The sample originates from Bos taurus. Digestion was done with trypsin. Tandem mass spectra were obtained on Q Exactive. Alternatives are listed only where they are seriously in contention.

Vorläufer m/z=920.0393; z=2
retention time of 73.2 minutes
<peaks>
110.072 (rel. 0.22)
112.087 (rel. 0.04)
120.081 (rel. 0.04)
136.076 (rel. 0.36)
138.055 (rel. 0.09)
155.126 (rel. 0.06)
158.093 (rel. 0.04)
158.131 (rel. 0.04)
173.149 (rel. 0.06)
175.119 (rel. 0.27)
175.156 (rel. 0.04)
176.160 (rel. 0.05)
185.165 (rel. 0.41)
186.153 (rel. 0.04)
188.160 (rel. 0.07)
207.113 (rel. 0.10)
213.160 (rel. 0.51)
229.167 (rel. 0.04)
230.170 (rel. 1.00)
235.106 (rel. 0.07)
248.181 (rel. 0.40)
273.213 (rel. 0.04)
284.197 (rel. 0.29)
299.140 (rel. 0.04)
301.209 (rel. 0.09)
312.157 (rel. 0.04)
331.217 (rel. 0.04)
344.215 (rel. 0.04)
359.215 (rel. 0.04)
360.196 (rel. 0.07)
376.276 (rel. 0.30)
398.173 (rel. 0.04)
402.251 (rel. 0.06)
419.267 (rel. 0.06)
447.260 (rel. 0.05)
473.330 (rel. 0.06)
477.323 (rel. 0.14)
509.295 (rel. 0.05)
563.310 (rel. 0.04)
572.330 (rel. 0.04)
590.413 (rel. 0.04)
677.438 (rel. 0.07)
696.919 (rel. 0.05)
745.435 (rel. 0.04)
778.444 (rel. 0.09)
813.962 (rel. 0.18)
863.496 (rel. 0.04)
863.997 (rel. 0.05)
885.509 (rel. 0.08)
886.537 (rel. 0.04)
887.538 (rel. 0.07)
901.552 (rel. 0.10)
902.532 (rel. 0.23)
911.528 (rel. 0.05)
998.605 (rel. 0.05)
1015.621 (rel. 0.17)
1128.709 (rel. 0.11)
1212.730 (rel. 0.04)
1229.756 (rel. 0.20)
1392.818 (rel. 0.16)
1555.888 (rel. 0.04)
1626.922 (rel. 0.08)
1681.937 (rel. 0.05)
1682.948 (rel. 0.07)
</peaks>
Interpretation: LVAYYTLINAK(+229.16)GQR
Posterior probability: 99%
Not ruled out: none close
Chemical formula: C82[13C]4H140N21[15N]O22
Explained intensity: 65%
Bonds covered: 10 of 13
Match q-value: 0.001
Source protein: Complement C3 (C3, Q2UVX4)
Residues: 529-542
Species: Bos taurus
Precursor neutral mass: 1838.064 Da
Residues whose order the peaks leave open: N9-K11, G12-Q13
Assigned peaks: {"112.087": "imm(R-NH3)", "136.076": "imm(Y)", "158.093": "y1-NH3", "175.119": "y1", "185.165": "a2", "207.113": "internal-AY-CO", "213.160": "b2", "230.170": "tag ion", "235.106": "internal-AY", "284.197": "b3", "360.196": "y3", "398.173": "internal-AYY", "419.267": "a4", "447.260": "b4", "696.919": "y10 2+", "778.444": "y11 2+", "813.962": "y12 2+", "863.496": "y13 2+", "863.997": "y13 2+ isotope", "885.509": "y6-NH3", "902.532": "y6", "911.528": "prec-NH3 2+", "1015.621": "y7", "1128.709": "y8", "1212.730": "y9-NH3", "1229.756": "y9", "1392.818": "y10", "1555.888": "y11", "1626.922": "y12"}